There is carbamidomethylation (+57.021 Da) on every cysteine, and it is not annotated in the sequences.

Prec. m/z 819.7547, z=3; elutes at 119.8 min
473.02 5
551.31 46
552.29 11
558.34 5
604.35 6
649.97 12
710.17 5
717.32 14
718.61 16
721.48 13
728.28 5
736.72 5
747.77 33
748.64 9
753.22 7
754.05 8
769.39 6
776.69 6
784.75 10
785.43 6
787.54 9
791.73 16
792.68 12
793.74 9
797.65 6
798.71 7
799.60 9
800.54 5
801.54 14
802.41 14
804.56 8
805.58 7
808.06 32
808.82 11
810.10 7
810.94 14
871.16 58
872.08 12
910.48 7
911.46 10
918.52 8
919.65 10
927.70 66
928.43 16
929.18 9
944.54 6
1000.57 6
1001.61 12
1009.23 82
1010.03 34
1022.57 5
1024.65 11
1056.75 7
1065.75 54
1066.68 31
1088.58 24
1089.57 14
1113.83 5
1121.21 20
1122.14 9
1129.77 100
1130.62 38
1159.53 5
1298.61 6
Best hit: AQQLYLSAFHPDTGELQNVIGR
Estimated confidence: 0.99
Close rivals: none
Calculated monoisotopic mass: 2456.2448 Da; Intensity explained: 48%; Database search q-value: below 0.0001; Precursor neutral mass: 2456.242 Da
Peak identities: 558.34 [y5], 604.35 [b5], 649.97 [y12^2+], 717.32 [b6], 718.61 [y13^2+], 791.73 [y14^2+], 799.60 [y7], 800.54 [y7 13C], 804.56 [b7], 871.16 [y16^2+], 910.48 [y8-18], 911.46 [y8-17], 918.52 [y17-18^2+], 927.70 [y17^2+], 928.43 [y8], 1009.23 [y18^2+], 1022.57 [b9], 1065.75 [y19^2+], 1113.83 [b20^2+], 1129.77 [y20^2+], 1159.53 [b10], 1298.61 [y12]

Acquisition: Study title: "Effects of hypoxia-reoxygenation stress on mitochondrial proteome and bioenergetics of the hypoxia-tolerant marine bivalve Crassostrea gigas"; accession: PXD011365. The sample originates from Magallana gigas. The sample: material: gill mitochondria; extract: phosphoprotein-enriched mitochondrial proteins. Proteins were digested with trypsin. Ion dissociation was performed by CID. Expect fragment mass errors of up to 0.5 m/z.